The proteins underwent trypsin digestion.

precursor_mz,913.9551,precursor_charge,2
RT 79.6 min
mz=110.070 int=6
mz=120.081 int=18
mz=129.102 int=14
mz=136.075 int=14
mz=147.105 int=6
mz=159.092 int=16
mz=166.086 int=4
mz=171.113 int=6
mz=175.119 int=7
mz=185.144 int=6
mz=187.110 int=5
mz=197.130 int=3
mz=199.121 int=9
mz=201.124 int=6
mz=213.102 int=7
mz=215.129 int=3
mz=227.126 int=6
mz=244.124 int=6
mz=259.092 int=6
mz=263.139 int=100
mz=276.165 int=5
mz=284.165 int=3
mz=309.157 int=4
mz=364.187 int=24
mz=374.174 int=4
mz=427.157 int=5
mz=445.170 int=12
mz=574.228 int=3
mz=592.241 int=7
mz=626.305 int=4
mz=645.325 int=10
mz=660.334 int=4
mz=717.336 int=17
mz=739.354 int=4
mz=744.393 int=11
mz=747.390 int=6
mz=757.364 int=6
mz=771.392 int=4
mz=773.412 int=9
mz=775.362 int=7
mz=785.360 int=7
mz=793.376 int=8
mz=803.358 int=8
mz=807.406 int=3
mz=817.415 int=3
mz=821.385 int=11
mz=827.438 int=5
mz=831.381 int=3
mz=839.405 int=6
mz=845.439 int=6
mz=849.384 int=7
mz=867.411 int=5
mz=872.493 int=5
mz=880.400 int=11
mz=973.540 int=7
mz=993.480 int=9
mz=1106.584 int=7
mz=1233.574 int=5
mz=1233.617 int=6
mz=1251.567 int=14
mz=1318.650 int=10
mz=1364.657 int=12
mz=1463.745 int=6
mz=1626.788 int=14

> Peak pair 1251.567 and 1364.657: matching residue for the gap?
The spacing of 113.090 matches leucine or isoleucine (L/I), whose residue mass is 113.084.

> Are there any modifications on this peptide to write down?
Yes. Modification entry: deamidation on Q1.

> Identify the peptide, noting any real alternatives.
Q[Deamidated]EWFKPEFTGLVTPF
Assignment confidence: confident

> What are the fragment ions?
166.086 → y1 +F
263.139 → y2 +P
364.187 → y3 +T
259.092 → b2 +Q[Deamidated]E
445.170 → b3 +W
592.241 → b4 +F
1251.567 → b10
1364.657 → b11 +L
427.157 → b3-H2O
574.228 → b4-H2O
171.113 → GL internal
201.124 → VT internal
374.174 → PEF internal
645.325 → PEFTGL internal
120.081 → Imm-F
159.092 → Imm-W

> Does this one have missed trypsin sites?
Zero.